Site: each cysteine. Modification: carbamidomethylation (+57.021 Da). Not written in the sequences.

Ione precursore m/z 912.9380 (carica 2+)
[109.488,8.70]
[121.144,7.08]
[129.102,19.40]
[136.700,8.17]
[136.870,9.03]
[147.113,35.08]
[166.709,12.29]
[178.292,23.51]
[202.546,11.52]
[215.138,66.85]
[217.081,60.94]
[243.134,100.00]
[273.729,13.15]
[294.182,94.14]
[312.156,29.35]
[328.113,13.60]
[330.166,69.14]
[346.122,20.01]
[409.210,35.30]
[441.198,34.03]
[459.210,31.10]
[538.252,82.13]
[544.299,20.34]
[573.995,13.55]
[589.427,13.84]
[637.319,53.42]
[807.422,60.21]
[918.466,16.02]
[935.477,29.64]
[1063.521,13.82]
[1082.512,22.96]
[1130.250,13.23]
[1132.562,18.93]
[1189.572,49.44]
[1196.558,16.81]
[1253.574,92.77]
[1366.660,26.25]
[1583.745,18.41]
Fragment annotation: y1 at 147.113; y2 at 294.182; y3 at 409.210; y4 at 538.252; y5 at 637.319; y7 at 807.422; y8 at 935.477; y9 at 1082.512; y10 at 1196.558; y11 at 1253.574; y12 at 1366.660; b2 at 243.134; b3 at 330.166; b4 at 459.210; y1-H2O at 129.102; y8-NH3 at 918.466; y10-CH4SO at 1132.562; b3-H2O at 312.156; b4-H2O at 441.198; a2 at 215.138; internal ES at 217.081; internal ESE-H2O at 328.113; internal ESE at 346.122
Possible peptides:
1. LESELGNM[Oxidation]QGLVEDFK [99%]
PTMs: oxidation on M8
Calculated monoisotopic mass: 1823.8611 Da
Precursor mass error: +0.2 ppm
Share of listed intensity explained: 81%
Bonds covered: 13 of 15
Observed mass: 1823.861 Da
Stretches of unproven order: L1-E2, G10-L11

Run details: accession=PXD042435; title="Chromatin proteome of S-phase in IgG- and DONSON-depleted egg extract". Taxon: Xenopus laevis. Recorded for this sample: material: egg extract replicating chromatin; fraction: band 07. Peptides were produced with trypsin as the protease. Spectra from Orbitrap Fusion Lumos.